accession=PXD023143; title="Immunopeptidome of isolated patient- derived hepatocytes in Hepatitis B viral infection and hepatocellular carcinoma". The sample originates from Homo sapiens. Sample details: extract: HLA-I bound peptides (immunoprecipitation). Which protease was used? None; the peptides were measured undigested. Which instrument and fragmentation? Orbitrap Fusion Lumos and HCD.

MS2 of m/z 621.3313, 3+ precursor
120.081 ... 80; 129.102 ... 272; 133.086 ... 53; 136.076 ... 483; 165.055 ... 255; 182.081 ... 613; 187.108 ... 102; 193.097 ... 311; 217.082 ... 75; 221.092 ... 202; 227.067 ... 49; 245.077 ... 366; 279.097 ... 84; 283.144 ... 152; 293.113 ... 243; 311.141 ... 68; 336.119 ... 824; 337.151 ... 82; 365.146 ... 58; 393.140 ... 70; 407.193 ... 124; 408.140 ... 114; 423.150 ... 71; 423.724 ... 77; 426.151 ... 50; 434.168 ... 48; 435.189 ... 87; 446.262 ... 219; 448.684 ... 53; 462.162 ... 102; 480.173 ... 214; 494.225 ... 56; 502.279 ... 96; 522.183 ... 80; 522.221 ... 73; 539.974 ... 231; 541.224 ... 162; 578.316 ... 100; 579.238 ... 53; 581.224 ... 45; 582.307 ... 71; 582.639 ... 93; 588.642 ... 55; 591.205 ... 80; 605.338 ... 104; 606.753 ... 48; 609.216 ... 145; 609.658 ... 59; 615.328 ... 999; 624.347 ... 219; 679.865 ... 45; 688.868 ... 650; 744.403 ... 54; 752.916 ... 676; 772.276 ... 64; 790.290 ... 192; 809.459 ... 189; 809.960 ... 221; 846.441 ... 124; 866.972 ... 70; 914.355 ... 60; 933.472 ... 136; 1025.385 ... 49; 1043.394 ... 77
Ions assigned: y7++ = 446.26; y10++ = 624.35; y11++ = 688.87; y12++ = 752.92; y12+++ = 502.28; y13++ = 809.46; y13+++ = 539.97; y14++ = 866.97; y14+++ = 578.32; b2 = 245.08; y11-H2O++ = 679.87; y12-NH3++ = 744.40; b2-H2O = 227.07; a2 = 217.08; prec-H2O+++ = 615.33; imm. F = 120.08; y13++ isotope = 809.96
Peptide matches:
1. EDIKENLESRRFQVV: 90%
Theoretical neutral mass: 1860.9694 Da; Precursor error: +1.4 ppm; Intensity explained: 40%; Backbone bonds with an ion: 6 of 14; Source protein: 3-mercaptopyruvate sulfurtransferase (MPST, P25325); Measured neutral mass: 1860.972 Da; Order not fixed by the main ion series: N6-E8, S9-V15